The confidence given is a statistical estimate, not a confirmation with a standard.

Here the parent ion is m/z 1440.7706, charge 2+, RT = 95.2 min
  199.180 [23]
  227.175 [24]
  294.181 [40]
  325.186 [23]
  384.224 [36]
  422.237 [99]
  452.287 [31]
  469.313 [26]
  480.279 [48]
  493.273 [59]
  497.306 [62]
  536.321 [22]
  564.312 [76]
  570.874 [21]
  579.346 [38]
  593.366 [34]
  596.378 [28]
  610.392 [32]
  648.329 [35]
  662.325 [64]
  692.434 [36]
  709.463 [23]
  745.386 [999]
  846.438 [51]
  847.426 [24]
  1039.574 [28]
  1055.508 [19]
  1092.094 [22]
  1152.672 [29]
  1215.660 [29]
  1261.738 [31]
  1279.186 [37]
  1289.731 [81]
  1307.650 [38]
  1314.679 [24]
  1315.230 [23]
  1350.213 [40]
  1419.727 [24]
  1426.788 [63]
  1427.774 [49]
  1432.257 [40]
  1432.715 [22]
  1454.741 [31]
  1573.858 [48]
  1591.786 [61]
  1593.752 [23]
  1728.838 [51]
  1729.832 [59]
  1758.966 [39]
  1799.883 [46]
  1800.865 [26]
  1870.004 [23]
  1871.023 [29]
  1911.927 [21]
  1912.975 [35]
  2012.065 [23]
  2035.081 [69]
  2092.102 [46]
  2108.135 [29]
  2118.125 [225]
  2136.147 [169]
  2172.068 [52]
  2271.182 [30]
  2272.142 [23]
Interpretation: LLGNVLVC[Carbamidomethyl]VLAHHFGKEFTPPVQAAY
Conf.: secure
Competing matches: none
Modifications: carbamidomethylation on C8; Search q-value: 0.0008; Taxon: Homo sapiens; Peptide ends: one end was not made by the enzyme; Order not shown by the fragments: G3-V5, G15-K16, E17-F18, P21-Q23
Ion assignments:
199.18 a2
227.18 b2
294.18 int PPV
325.19 int PVQ
384.22 int LGNV
422.24 int PPVQ
469.31 a5
480.28 b5-NH3
493.27 int PPVQA
497.31 b5
564.31 int PPVQAA
593.37 b6-NH3
610.39 b6
648.33 y6
692.43 b7-NH3
709.46 b7
745.39 y7
846.44 y8
1152.67 b11
1261.74 a12
1279.19 b23²⁺
1289.73 b12
1307.65 y12
1350.21 b25²⁺
1426.79 b13
1432.26 prec-NH3²⁺
1454.74 y13
1573.86 b14
1591.79 y14
1728.84 y15
1729.83 y15 13C
1758.97 b16
1799.88 y16
1870.00 b17-H2O
1871.02 b17-NH3
1912.98 y17
2012.07 y18
2035.08 b18
2108.14 a19
2118.13 b19-H2O
2136.15 b19
2172.07 y19
2271.18 y20

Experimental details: The sample was sourced from Homo sapiens. Conditions of this sample: material: wound fluid; clinical group: fingertip amputation wound; treatment: silicone finger cap. Peptides were generated by digestion with trypsin. Data acquired on Q Exactive HF.